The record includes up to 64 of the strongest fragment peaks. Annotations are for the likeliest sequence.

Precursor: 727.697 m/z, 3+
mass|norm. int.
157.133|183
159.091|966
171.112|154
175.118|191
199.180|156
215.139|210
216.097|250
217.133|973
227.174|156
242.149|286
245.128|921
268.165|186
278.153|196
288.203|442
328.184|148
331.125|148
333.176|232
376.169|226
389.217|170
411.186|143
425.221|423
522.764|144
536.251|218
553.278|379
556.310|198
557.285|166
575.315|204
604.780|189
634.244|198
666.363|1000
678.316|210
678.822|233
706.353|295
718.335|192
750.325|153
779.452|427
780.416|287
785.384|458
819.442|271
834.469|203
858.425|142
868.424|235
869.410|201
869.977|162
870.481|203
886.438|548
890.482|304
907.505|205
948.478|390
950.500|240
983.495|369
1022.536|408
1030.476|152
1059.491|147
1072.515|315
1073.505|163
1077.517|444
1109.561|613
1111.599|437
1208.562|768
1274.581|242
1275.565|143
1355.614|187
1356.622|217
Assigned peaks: 278.15 [y2 +MK], 425.22 [y3 +F], 553.28 [y4 +Q], 666.36 [y5 +L], 779.45 [y6 +I], 907.51 [y7 +Q], 1022.54 [y8 +D], 1109.56 [y9 +S], 983.50 [y16++], 216.10 [b2 +TN], 785.38 [b7], 886.44 [b8 +T], 1072.52 [b9 +W], 1274.58 [b11 +SD], 536.25 [y4-NH3], 890.48 [y7-NH3], 868.42 [b8-H2O], 869.41 [b8-NH3], 199.18 [int(IL-CO)], 227.17 [int(IL)], 242.15 [int(QI)], 331.13 [int(SDQ)], 389.22 [int(LQF)], 159.09 [imm. W]
Peptide call: TNGQRVETWSDQILQFMK
Assignment confidence: very strong
Other contenders: -
Chemical formula: C95H149N27O30S
Theoretical neutral mass: 2180.0684 Da
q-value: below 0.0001
From protein: NfrA (BATR1942_16965, A0ABM5M2L0)
Protein positions: 213-230
Order taken from the database: T1-N2, G3-E7, M17-K18

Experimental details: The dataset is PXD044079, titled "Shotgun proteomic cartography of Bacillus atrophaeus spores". In terms of species, the sample is from Bacillus atrophaeus ATCC 9372. Recorded for this sample: strain: ATCC 9372; material: spores; extract: SDS-PAGE single band, trypsin digest. Peptides were generated by digestion with trypsin. Instrument | Q Exactive HF.